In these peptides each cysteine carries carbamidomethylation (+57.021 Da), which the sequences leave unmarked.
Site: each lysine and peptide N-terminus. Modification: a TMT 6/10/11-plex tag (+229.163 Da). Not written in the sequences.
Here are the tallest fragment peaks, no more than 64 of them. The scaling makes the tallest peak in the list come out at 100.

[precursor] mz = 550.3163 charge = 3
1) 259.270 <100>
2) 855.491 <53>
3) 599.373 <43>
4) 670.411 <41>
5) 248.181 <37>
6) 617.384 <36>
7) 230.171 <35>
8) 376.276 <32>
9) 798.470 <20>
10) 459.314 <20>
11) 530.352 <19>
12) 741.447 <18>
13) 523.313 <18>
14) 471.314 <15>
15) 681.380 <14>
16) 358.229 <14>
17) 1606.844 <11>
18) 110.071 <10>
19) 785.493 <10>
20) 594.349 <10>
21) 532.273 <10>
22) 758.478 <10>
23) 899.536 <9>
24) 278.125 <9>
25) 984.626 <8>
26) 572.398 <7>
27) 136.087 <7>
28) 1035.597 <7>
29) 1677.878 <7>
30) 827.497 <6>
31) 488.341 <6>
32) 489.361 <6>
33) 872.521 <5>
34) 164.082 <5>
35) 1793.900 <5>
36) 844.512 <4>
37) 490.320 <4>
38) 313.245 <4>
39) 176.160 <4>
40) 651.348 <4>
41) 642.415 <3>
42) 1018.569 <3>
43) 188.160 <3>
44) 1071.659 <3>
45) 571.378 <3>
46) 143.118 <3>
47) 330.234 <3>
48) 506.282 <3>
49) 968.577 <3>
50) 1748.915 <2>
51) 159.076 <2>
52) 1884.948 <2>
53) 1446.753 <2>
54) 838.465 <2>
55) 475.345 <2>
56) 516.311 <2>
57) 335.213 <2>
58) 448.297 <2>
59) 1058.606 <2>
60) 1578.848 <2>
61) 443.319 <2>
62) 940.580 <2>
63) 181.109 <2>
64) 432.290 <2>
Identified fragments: 376.276 -> y1 +K | 523.313 -> y2 +M[Oxidation] | 594.349 -> y3 +A | 681.380 -> y4 +S | 358.229 -> b1 +Q | 471.314 -> b2 +L | 599.373 -> b3 +Q | 670.411 -> b4 +A | 741.447 -> b5 +A | 798.470 -> b6 +G | 855.491 -> b7 +G | 968.577 -> b8 +I | 459.314 -> y2-CH4SO | 506.282 -> y2-NH3 | 530.352 -> y3-CH4SO | 617.384 -> y4-CH4SO | 844.512 -> y7-CH4SO | 838.465 -> b7-NH3 | 330.234 -> a1 | 443.319 -> a2 | 571.378 -> a3 | 642.415 -> a4 | 827.497 -> a7 | 940.580 -> a8 | 230.171 -> whole tag
Likeliest peptide: QLQAAGGISAM[Oxidation]K [90%]
Theoretical neutral mass: 1647.9384 Da | Bond coverage: 11 of 11 | Protein match: Cell division protein FtsZ (ftsZ, P17865) | Neutral mass: 1647.927 Da

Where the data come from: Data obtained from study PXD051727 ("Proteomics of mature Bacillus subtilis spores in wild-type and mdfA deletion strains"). The sample material stems from Bacillus subtilis PY79. Spores lysed in 8 M urea, reduced with TCEP, alkylated with chloroacetamide, digested with LysC and trypsin, C18 desalted, TMT10plex labelled, high-pH reversed-phase fractionated into 8 fractions; nano-UPLC C18 with Orbitrap Fusion Lumos HCD data-dependent acquisition. Recorded for this sample: strain: PY79; material: mature spores; extract: high pH reversed-phase peptide fraction; fraction: 5. The proteins underwent trypsin digestion.